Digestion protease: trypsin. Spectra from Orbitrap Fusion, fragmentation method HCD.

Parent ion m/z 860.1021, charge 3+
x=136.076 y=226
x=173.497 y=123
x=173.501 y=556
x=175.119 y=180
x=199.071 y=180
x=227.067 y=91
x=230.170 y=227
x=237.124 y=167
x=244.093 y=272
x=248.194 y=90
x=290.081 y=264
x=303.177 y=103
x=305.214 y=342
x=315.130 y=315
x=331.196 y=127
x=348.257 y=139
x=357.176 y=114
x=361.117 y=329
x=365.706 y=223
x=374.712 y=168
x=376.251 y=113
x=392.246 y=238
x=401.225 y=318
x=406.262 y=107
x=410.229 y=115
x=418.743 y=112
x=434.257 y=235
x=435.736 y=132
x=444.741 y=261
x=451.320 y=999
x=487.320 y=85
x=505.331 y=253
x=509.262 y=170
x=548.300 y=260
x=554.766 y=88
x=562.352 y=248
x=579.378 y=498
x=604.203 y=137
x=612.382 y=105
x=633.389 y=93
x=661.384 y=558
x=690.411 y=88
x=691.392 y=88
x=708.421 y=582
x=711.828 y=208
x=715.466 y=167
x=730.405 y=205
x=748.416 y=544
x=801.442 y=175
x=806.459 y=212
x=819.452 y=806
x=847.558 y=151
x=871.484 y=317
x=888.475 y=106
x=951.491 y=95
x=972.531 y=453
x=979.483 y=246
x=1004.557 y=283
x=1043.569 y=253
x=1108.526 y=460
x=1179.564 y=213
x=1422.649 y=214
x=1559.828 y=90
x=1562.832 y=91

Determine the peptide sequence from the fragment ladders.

The precursor at m/z 860.1021 with charge 3+ has a neutral mass of 2577.284 Da.

y series, reading in from the C-terminus, initial value water plus a proton (19.018):
y1 451.320: +432.302 = K(+304.21)
y2 579.378: +128.058 = Q
y3 708.421: +129.043 = E
y4 871.484: +163.063 = Y
y5 972.531: +101.047 = T
y6 1043.569: +71.038 = A
Final y -> MH+: 1534.72 = a stretch that the mass alone does not identify

Beginning at a proton (1.007), read the b ions from the N-terminus:
b1 434.257: +433.250 = E with the terminal +304.21
b2 548.300: +114.043 = N
b3 661.384: +113.084 = L/I
b4 748.416: +87.032 = S
b5 819.452: +71.036 = A
b6 979.483: +160.031 = C(+57.02)
b7 1108.526: +129.043 = E
b8 1179.564: +71.038 = A
b10 1422.649: +243.085 = a gap that fits D + Q, or E + N, or G + W (order open)

The complement of y 1043.569 lies 113.08 from b 1422.649: L/I

Together the steps give (tmtpro)-ENLSAC(cam)EA<gap 243.085>LATYEQK(tmtpro), with each open stretch written as its mass. L = Leu or Ile.

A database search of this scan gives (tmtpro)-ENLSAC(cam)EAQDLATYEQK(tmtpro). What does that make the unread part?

- QD: calculated 243.086, observed 243.085
The whole peptide comes to 2577.288 Da, against 2577.284 measured.

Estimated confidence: secure, 99%
Assignments: 451.320 y1, 819.452 b5, 708.421 y3, 661.384 b3, 748.416 b4, 579.378 y2, 1108.526 b7, 972.531 y5, 305.214 intact tag, 361.117 internal AC(cam)E, 871.484 y4, 315.130 internal AQD, 244.093 internal QD, 290.081 internal C(cam)E, 548.300 b2, 1043.569 y6, 562.352 y2-NH3, 979.483 b6, 434.257 b1, 136.076 imm. Y, 1422.649 b10, 1179.564 b8, 730.405 b4-H2O, 801.442 b5-H2O, 357.176 internal QDL, 406.262 a1, 951.491 a6, 633.389 a3, 691.392 y3-NH3, 690.411 y3-H2O